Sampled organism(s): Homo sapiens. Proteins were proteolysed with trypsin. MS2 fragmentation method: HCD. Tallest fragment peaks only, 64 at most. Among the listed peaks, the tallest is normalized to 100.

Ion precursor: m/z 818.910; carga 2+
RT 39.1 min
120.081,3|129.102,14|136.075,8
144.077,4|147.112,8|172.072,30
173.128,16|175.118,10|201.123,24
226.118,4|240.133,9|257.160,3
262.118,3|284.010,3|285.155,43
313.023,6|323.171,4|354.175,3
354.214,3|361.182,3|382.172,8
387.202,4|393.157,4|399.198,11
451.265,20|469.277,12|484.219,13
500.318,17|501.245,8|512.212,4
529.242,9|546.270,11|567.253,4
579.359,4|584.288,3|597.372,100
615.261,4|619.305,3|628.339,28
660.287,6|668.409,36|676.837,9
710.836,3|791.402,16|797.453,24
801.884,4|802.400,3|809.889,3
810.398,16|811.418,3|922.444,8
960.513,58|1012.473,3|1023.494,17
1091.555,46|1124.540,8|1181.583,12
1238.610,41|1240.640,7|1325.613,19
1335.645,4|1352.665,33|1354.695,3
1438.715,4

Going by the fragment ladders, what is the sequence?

Precursor (2+) at m/z 818.910: neutral mass 1635.805 Da.

y ions in order from the C-terminus, measured from water plus a proton (19.018):
y1 147.112: +128.094 = K
y 500.318: +353.206 = a gap that this step does not resolve
y 597.372: +97.054 = P
y 668.409: +71.037 = A
y 797.453: +129.044 = E
y 960.513: +163.060 = Y
y 1091.555: +131.042 = M
y 1352.665: +261.110 = a gap (could be F + N, in either order)
From the end of the y ladder to the whole peptide (MH+): 284.15 = a gap (could be Q + R, in either order)

b ladder from the N-terminus, baseline proton = 1.007:
b2 172.072: +171.065 = a gap (could be G + N, in either order)
b3 285.155: +113.083 = L/I
b4 399.198: +114.043 = N
b5 546.270: +147.072 = F

These steps get as far as [171.065]LNFMYEAP[353.206]K, leaving the gaps open. Each L may be isoleucine.

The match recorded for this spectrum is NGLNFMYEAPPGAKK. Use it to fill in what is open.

- NG: calculated 171.064, observed 171.065
- PGAK: calculated 353.206, observed 353.206
Whole peptide: calculated 1635.808 Da, measured 1635.805.

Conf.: 0.99
Labelled peaks:
mz,ion
147.112,y1 +K
500.318,y5
597.372,y6 +P
668.409,y7 +A
797.453,y8 +E
960.513,y9 +Y
1091.555,y10 +M
1352.665,y12 +NF
676.837,y12²⁺
172.072,b2 +NG
285.155,b3 +L
399.198,b4 +N
546.270,b5 +F
129.102,y1-H2O
1335.645,y12-NH3
382.172,b4-NH3
529.242,b5-NH3
660.287,b6-NH3
144.077,a2
257.160,a3
810.398,prec-NH3²⁺
226.118,int PGA
262.118,int NF
323.171,int APPG
354.214,int PGAK
393.157,int NFM
451.265,int PPGAK
120.081,F immonium
136.075,Y immonium